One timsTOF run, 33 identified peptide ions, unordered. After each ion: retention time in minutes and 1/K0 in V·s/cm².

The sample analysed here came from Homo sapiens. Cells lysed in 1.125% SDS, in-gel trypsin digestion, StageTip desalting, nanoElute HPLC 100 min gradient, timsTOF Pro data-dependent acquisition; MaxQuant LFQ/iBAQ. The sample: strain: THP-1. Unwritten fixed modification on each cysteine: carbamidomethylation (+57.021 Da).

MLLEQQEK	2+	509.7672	19.0	0.856
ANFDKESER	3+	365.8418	5.5	0.668
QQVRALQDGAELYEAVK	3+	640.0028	82.2	0.902
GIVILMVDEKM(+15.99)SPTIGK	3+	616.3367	88.4	0.789
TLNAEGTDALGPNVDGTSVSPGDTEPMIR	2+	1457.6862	68.7	1.388
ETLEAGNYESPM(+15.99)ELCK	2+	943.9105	43.6	1.091
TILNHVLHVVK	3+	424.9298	42.8	0.745
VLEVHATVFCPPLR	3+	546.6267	63.1	0.819
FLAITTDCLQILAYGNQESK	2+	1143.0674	85.9	1.253
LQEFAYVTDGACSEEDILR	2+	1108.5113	74.7	1.276
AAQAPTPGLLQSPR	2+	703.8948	39.8	0.988
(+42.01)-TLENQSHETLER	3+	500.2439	32.6	0.732
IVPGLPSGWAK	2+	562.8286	61.9	0.876
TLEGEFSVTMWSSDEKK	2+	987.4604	67.0	1.239
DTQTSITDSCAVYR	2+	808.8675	35.5	1.041
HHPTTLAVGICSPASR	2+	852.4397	25.3	1.071
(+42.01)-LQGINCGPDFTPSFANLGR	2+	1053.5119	83.3	1.178
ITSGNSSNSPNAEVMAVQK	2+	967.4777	29.8	1.120
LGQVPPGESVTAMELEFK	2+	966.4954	74.5	1.150
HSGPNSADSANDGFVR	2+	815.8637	12.6	1.023
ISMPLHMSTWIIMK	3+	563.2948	81.1	0.773
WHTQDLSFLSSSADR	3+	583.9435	61.0	0.807
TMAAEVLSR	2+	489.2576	30.8	0.817
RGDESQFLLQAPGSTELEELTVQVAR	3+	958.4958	85.9	1.009
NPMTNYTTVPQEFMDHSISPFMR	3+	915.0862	84.7	0.968
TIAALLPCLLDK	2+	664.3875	84.6	0.938
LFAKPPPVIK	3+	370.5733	35.6	0.741
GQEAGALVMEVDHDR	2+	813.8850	41.4	1.103
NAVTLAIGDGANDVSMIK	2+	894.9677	73.2	1.206
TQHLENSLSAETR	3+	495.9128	15.6	0.784
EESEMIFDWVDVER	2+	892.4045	86.1	1.103
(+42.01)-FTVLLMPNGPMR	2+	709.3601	92.6	0.958
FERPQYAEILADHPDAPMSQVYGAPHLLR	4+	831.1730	73.6	1.121